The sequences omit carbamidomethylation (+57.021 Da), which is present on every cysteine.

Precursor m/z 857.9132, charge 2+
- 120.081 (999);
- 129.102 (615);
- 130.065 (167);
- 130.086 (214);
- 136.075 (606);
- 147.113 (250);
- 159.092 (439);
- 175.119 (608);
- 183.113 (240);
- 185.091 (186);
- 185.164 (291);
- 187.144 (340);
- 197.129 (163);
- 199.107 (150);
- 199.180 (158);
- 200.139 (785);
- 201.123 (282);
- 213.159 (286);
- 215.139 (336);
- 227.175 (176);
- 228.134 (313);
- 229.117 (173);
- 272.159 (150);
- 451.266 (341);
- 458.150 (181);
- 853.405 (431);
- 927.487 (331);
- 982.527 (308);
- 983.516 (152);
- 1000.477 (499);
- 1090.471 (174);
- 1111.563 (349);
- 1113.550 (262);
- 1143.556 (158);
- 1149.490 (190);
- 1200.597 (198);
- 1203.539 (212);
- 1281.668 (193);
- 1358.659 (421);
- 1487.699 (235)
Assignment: NIEGTSLFSAEDYLR, secure
Modifications: none
Monoisotopic mass: 1713.8210 Da
Intensity explained: 50%
Backbone bonds with an ion: 8 of 14
Measured neutral mass: 1713.812 Da
Order taken from the database: N1-I2, G4-T5, S9-D12, Y13-L14
Peaks accounted for: imm. F (120.081); imm. Y (136.075); y(1) (175.119); internal-SL-H2O (183.113); a(2) (200.139); internal-SL (201.123); b(2) (228.134); y(3) (451.266); y(7) (853.405); y(8) (1000.477); y(9) (1113.550); y(10) (1200.597); y(12) (1358.659); y(13) (1487.699)

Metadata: organism=Schistosoma mansoni. Recorded for this sample: material: male posterior third (back end); time: adult, 45 days after mouse infection; sex: male. Digestion of the proteins employed trypsin.